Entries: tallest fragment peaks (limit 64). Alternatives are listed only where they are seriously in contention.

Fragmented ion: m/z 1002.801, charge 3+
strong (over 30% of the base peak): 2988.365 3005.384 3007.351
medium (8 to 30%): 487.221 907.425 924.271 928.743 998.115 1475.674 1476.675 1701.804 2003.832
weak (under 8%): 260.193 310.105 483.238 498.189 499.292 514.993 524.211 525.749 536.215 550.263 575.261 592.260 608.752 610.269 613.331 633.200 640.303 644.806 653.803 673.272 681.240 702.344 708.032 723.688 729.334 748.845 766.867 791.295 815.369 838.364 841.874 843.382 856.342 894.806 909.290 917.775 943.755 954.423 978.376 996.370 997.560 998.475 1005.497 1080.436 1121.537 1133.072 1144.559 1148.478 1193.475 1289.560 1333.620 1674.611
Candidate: QQSNTC[+57.0215]HSHLLPQPQEDQHQDTHLK
Confidence in the match: very likely, 90%
Modified residues: carbamidomethylation on C6
Elemental formula: C124H192N42O44S
Calculated monoisotopic mass: 3005.3798 Da
Bond coverage: 8 of 24
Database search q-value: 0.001
From protein: Dipeptidase 3 (Dpep3, Q9DA79)
Organism: Mus musculus
Neutral mass: 3005.381 Da
Annotation:
ion	m/z
y2 +LK	260.193
y5 +DTH	613.331
y9	1121.537
y12 +PQE	1475.674
y19++	1144.559
b7	856.342
b9 +SH	1080.436
b11++ +LL	653.803
y12-H2O++	729.334
b11-NH3	1289.560
b11-H2O++	644.806
y12 M+1	1476.675

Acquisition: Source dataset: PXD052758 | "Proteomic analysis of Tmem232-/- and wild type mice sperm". This sample is of Mus musculus origin. The sample: material: sperm from caudal epididymis; time: 8 weeks old; multiplexed genotypes: Tmem232 knockout and wild type. The proteins had been digested by trypsin. Measured on timsTOF Pro. Fragment m/z values are singly charged equivalents where a charge could be assigned, and as recorded otherwise.